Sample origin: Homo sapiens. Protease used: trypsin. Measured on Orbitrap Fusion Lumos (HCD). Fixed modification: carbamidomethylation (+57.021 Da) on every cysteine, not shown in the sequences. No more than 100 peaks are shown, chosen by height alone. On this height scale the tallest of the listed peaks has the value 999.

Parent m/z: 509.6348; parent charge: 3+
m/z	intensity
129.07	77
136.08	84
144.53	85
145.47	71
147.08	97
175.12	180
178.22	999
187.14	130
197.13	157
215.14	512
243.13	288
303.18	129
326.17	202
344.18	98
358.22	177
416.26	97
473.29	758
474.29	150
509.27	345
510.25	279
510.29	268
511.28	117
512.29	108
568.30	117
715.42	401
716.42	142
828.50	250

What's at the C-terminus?
R, that is, arginine.

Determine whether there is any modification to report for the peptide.
Yes, it is modified: a diglycine remnant of ubiquitin on K8.

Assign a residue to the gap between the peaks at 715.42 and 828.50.
Gap of 113.08 observed, consistent with residue mass 113.08 for leucine or isoleucine (L/I).

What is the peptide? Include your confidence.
{"EILETLIK[GG]GLQR": "near certain"}

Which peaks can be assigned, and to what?
175.12 y1, 215.14 a2, 243.13 b2, 303.18 y2, 344.18 int LET, 358.22 y5 2+, 416.26 y3, 473.29 y4, 474.29 y4 isotope, 568.30 b5-H2O, 715.42 y5, 716.42 y5 isotope, 828.50 y6